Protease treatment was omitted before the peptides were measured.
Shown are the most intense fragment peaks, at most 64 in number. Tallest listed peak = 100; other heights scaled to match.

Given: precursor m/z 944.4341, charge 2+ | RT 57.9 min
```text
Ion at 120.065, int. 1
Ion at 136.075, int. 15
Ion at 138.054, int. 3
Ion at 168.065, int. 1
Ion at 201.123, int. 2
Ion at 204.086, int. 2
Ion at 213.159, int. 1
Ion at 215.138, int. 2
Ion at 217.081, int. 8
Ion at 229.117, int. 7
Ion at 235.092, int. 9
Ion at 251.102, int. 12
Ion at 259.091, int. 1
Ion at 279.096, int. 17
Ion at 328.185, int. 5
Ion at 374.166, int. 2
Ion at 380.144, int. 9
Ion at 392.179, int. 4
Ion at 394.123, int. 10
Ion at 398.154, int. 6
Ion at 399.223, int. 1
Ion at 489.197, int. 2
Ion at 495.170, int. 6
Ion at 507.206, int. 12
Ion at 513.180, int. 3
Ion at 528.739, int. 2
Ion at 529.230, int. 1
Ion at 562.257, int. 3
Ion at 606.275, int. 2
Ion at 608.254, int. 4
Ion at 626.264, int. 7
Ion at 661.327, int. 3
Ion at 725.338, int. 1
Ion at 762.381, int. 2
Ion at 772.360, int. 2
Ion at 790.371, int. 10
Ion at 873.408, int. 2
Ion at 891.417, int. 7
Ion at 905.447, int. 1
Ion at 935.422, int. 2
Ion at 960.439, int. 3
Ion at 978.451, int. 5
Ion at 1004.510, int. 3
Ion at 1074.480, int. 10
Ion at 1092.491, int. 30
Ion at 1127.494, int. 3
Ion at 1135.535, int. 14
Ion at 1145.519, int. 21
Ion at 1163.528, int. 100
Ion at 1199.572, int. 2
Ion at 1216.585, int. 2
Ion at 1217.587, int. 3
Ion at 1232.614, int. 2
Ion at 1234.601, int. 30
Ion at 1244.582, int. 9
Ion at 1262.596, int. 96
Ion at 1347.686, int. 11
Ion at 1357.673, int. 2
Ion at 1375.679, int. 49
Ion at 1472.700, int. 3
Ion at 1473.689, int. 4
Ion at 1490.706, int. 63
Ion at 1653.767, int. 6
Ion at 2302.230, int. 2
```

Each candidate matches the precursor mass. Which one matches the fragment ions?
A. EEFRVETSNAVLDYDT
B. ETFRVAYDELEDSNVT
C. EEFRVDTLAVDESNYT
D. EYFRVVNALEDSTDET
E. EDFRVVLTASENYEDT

Result: A, EEFRVETSNAVLDYDT. Matched b and y ion counts: 18 for A, 1 for B, 4 for C, 1 for D and 3 for E.

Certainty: confident
Assigned peaks: y1 = 120.065, imm(Y) = 136.075, int(VE-CO) = 201.123, int(VL) = 213.159, y2-H2O = 217.081, int(VE) = 229.117, y2 = 235.092, int(DY-CO) = 251.102, b2 = 259.091, int(DY) = 279.096, int(VLD) = 328.185, int(TSNA) = 374.166, y3-H2O = 380.144, int(LDY) = 392.179, int(DYD) = 394.123, y3 = 398.154, int(AVLD) = 399.223, y4-H2O = 495.170, int(LDYD) = 507.206, y4 = 513.180, b4 = 562.257, y5-H2O = 608.254, y5 = 626.264, b5 = 661.327, y6 = 725.338, b6-H2O = 772.360, b6 = 790.371, b7-H2O = 873.408, b7 = 891.417, parent-H2O++ = 935.422, b8-H2O = 960.439, b8 = 978.451, b9-H2O = 1074.480, b9 = 1092.491, a10 = 1135.535, b10-H2O = 1145.519, b10 = 1163.528, a11 = 1234.601, b11-H2O = 1244.582, b11 = 1262.596, a12 = 1347.686, b12-H2O = 1357.673, b12 = 1375.679, b13-H2O = 1472.700, b13-NH3 = 1473.689, b13 = 1490.706, b14 = 1653.767